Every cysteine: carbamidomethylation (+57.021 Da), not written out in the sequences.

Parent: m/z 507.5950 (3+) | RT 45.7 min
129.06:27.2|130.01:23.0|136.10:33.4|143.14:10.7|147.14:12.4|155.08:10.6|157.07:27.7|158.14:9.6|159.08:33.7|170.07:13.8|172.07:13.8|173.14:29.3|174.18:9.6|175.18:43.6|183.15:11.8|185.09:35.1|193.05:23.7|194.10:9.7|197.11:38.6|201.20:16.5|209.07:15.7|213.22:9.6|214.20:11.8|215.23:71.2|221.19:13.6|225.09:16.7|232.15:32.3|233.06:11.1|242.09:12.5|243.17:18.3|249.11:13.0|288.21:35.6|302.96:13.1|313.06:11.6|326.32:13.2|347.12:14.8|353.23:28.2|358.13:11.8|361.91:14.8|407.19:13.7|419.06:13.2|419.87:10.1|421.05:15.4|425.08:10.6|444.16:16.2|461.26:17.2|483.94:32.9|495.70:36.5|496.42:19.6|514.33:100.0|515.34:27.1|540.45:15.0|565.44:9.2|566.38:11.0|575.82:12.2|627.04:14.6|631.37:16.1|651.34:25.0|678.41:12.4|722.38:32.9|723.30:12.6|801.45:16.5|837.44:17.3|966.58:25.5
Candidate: ELQALEDAHPELR - very strong
Modifications: none | Elemental formula: C65H105N19O23 | Theoretical neutral mass: 1519.7631 Da | Matched intensity: 37% | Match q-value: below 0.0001 | Protein match: DNA ligase A (ligA, A0QUW7) | Protein positions: 58-70 | Species: Mycolicibacterium smegmatis | Order taken from the database: E1-L2, P10-E11
Peak identities:
129.06:27.2 ?|130.01:23.0 ?|136.10:33.4 ?|143.14:10.7 ?|147.14:12.4 ?|155.08:10.6 ?|157.07:27.7 ?|158.14:9.6 ?|159.08:33.7 ?|170.07:13.8 ?|172.07:13.8 ?|173.14:29.3 ?|174.18:9.6 ?|175.18:43.6 y1+|183.15:11.8 ?|185.09:35.1 ?|193.05:23.7 ?|194.10:9.7 ?|197.11:38.6 ?|201.20:16.5 ?|209.07:15.7 ?|213.22:9.6 ?|214.20:11.8 ?|215.23:71.2 a2+|221.19:13.6 ?|225.09:16.7 ?|232.15:32.3 ?|233.06:11.1 ?|242.09:12.5 ?|243.17:18.3 b2+|249.11:13.0 ?|288.21:35.6 y2+|302.96:13.1 ?|313.06:11.6 ?|326.32:13.2 y5++|347.12:14.8 ?|353.23:28.2 ?|358.13:11.8 ?|361.91:14.8 y6++|407.19:13.7 ?|419.06:13.2 ?|419.87:10.1 ?|421.05:15.4 ?|425.08:10.6 ?|444.16:16.2 ?|461.26:17.2 ?|483.94:32.9 y8++|495.70:36.5 ?|496.42:19.6 ?|514.33:100.0 y4+|515.34:27.1 y4+ isotope|540.45:15.0 y9++|565.44:9.2 ?|566.38:11.0 ?|575.82:12.2 y10++|627.04:14.6 ?|631.37:16.1 ?|651.34:25.0 y5+|678.41:12.4 ?|722.38:32.9 y6+|723.30:12.6 y6+ isotope|801.45:16.5 ?|837.44:17.3 y7+|966.58:25.5 y8+

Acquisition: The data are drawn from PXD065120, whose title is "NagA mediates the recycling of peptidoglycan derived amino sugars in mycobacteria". The sample was obtained from Mycolicibacterium smegmatis. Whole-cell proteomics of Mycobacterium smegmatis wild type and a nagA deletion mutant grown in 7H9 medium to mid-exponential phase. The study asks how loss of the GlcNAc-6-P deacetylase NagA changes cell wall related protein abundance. Sample details: material: whole cells; medium: Middlebrook 7H9; time: mid-exponential phase (OD600 0.8); genotype: nagA deletion mutant. The peptides come from proteins digested with trypsin. Mass spectrometer: Orbitrap Fusion. The fragment scans are low resolution (about ±0.5 m/z).